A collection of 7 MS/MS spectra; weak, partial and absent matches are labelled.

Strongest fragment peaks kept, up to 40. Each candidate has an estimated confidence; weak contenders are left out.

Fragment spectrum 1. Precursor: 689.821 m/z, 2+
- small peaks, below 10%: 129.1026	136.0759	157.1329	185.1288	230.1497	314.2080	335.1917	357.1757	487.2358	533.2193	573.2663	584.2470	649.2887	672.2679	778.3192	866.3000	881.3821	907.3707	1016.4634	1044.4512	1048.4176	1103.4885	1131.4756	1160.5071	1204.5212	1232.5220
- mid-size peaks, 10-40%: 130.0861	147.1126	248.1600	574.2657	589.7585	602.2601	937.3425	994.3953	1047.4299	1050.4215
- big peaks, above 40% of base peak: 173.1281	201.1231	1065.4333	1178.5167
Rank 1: SLIASEEEYSTK and a sodium ion in place of a proton (+21.982 Da), position not fixed by the fragments (confidence 90%)
Marked peaks: a2 at 173.1281 | y9 at 1065.4333 | y10 at 1178.5167 | b2 at 201.1231 | y8 at 994.3953 | y1 at 147.1126 | y1-NH3 at 130.0861 | y2 at 248.1600 | y10^2 at 589.7585 | y9-H2O at 1047.4299 | b3 at 314.2080 | y10-H2O at 1160.5071 | y1-H2O at 129.1026 | b8 at 881.3821 | b10 at 1131.4756 | y6 at 778.3192 | a10 at 1103.4885 | immonium Y at 136.0759 | int IA-CO at 157.1329 | y2-H2O at 230.1497 | b11 at 1232.5220 | b9 at 1044.4512 | y7 at 907.3707 | y3 at 335.1917 | y9^2 at 533.2193 | y5 at 649.2887 | int IA at 185.1288 | y9-NH3 at 1048.4176

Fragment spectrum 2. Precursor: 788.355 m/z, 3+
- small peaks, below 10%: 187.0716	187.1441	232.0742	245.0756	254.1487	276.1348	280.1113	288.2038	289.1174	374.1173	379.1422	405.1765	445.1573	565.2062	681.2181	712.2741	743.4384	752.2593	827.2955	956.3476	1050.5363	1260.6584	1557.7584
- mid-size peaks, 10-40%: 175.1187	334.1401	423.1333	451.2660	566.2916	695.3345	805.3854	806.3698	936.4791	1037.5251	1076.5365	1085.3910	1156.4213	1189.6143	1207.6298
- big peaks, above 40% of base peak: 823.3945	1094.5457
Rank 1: N[Deamidated]AFAC[Carbamidomethyl]FDEEAIGTIQEDYLR (confidence 98%)
Chemical formula: C103H151N25O37S; Explained intensity: 89%; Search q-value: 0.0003
Marked peaks: y9 at 1094.5457 | y6 at 823.3945 | y5 at 695.3345 | y9-H2O at 1076.5365 | y3 at 451.2660 | y7 at 936.4791 | y8 at 1037.5251 | y1 at 175.1187 | y6-H2O at 805.3854 | y4 at 566.2916 | y6-NH3 at 806.3698 | b10 at 1156.4213 | y10 at 1207.6298 | b9 at 1085.3910 | int C[Carbamidomethyl]FD at 423.1333 | y10-H2O at 1189.6143 | b3 at 334.1401 | y11-H2O at 1260.6584 | b8 at 956.3476 | b4 at 405.1765 | int DE at 245.0756 | b5 at 565.2062 | b7 at 827.2955 | int FAC[Carbamidomethyl] at 379.1422 | y2 at 288.2038 | int DEE at 374.1173 | b6 at 712.2741 | int AC[Carbamidomethyl] at 232.0742 | int DEEA at 445.1573 | b2 at 187.0716

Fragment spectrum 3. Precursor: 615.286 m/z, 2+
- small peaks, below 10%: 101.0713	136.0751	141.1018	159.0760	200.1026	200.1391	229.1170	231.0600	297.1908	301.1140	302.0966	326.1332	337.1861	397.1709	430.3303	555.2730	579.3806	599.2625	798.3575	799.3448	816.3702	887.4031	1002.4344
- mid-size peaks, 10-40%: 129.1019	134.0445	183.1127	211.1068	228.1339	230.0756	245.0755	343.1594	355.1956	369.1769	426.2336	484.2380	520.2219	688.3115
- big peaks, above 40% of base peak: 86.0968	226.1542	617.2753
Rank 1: LNDAQAPKEED (confidence 99%)
Chemical formula: C50H80N14O22; Explained intensity: 80%; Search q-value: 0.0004
Marked peaks: immonium L/I at 86.0968 | y5 at 617.2753 | int PK at 226.1542 | y6 at 688.3115 | b3 at 343.1594 | int PKE at 355.1956 | b2 at 228.1339 | y1 at 134.0445 | y4 at 520.2219 | int PKEE at 484.2380 | int ND at 230.0756 | int APKE at 426.2336 | y2-H2O at 245.0755 | b2-NH3 at 211.1068 | y5-H2O at 599.2625 | b3-NH3 at 326.1332 | y7-H2O at 798.3575 | a2 at 200.1391 | y7-NH3 at 799.3448 | int NDA at 301.1140 | int APK at 297.1908 | y9 at 1002.4344 | int AQ at 200.1026 | b4-NH3 at 397.1709 | y8 at 887.4031 | immonium Q at 101.0713 | y7 at 816.3702 | int PKE-H2O at 337.1861

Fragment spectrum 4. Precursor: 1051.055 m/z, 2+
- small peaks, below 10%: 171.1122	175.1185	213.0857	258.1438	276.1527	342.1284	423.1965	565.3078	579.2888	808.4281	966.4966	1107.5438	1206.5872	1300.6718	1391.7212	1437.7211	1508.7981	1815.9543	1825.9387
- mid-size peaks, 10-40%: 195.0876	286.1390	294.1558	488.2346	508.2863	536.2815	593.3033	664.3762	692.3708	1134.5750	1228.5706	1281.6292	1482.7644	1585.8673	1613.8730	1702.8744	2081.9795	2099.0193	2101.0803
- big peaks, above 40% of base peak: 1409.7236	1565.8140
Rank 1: none found

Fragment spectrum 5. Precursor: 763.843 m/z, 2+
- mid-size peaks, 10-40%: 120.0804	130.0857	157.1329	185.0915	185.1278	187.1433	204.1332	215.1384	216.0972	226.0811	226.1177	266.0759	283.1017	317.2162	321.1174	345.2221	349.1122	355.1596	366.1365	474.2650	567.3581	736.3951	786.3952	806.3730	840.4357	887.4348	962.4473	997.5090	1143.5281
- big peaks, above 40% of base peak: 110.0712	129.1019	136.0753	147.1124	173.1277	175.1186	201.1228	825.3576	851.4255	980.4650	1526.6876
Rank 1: D[Dehydrated]QGTYEDYVEGLR (confidence 90%)
Chemical formula: C66H95N17O25; Explained intensity: 39%
Marked peaks: y8 at 980.4650 | immonium Y at 136.0753 | y7 at 851.4255 | y1 at 175.1186 | y3 at 345.2221 | y6 at 736.3951 | y9 at 1143.5281 | b2 at 226.0811 | y4 at 474.2650 | b3 at 283.1017 | b4-H2O at 366.1365 | b3-NH3 at 266.0759 | y8-H2O at 962.4473

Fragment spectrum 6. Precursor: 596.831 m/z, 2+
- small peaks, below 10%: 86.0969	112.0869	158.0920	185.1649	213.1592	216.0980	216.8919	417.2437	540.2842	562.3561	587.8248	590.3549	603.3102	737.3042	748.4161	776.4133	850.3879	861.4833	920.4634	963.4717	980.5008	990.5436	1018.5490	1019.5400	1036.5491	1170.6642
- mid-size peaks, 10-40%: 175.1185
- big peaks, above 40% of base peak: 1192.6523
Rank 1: LVILEGELER plus a sodium ion in place of a proton (+21.982 Da), site not determined (confidence 90%)
Marked peaks: precursor at 1192.6523 | y1 at 175.1185 | immonium L/I at 86.0969 | a2 at 185.1649 | a9 at 990.5436 | b2 at 213.1592 | b9 at 1018.5490 | y8-NH3 at 963.4717 | y8 at 980.5008 | b7 at 776.4133 | y7-NH3 at 850.3879 | y3 at 417.2437 | immonium R-NH3 at 112.0869 | y5 at 603.3102 | precursor-H2O^2 at 587.8248 | b5 at 590.3549 | y9^2 at 540.2842 | y6-NH3 at 737.3042 | y1-NH3 at 158.0920 | a5 at 562.3561 | a7 at 748.4161

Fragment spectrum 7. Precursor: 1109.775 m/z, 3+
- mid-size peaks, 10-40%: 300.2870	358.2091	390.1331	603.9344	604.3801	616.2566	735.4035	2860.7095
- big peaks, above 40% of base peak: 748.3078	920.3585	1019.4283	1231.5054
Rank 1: AAAPMETC[Carbamidomethyl]KDANEESSC[Carbamidomethyl]QDPDVGDGEEEER picked at isotope +1 (confidence 55%); alternatively anything else (confidence 45%)
Marked peaks: y11 at 1231.5054 | y8 at 920.3585 | y6 at 748.3078 | y9 at 1019.4283 | y11^2 at 616.2566

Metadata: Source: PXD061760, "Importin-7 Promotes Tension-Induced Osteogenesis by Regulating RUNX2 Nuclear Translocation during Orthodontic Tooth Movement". Origin (species): Rattus norvegicus. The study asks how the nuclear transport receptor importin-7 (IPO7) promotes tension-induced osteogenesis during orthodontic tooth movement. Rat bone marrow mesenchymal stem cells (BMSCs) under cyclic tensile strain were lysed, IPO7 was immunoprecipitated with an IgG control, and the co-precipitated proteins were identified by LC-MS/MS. The digestion used trypsin. Run on Q Exactive. Note that fragments of known charge are reported as if singly charged.